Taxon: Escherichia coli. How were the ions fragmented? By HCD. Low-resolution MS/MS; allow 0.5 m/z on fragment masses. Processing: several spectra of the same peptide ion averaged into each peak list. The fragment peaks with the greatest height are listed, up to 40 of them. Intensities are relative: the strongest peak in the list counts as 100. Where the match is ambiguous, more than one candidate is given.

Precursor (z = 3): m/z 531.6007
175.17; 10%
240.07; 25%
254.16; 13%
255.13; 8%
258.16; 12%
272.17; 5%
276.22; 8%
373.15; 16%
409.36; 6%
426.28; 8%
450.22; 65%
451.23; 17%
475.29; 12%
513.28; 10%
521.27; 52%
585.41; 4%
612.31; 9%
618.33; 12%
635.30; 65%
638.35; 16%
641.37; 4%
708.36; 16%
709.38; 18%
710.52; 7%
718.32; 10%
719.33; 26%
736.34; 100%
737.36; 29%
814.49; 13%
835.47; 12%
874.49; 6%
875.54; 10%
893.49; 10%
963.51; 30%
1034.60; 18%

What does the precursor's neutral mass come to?
With 1.00728 as the proton mass, (m/z − 1.00728) × 3 = 1591.780 Da.

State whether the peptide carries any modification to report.
No, none to report.

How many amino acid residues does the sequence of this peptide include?
17 residues in total.

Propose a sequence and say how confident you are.
GTVDSVAAGVTNASSTR (0.99)

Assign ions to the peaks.
y1 at 175.17; b3-18 at 240.07; b3 at 258.16; y2 at 276.22; b4 at 373.15; y8-18^2 at 409.36; y4 at 450.22; y4 isotope at 451.23; y5 at 521.27; b7-18 at 612.31; y6-17 at 618.33; y6 at 635.30; y7-18 or y15^2 at 718.32; y7-17 at 719.33; y7 at 736.34; y7 isotope at 737.36; y8 at 835.47; y9-18 at 874.49; y10 at 963.51; y11 at 1034.60

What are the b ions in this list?
b3 and b4.

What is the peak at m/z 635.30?
At m/z 635.30 the ion is y6, which denotes the last 6 residues (NASSTR), charge 1+.

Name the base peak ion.
m/z 736.34: y7, the last 7 residues (TNASSTR), charge 1+.

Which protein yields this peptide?
p-hydroxybenzoic acid efflux pump subunit AaeA (aaeA, P46482), residues 224 to 240.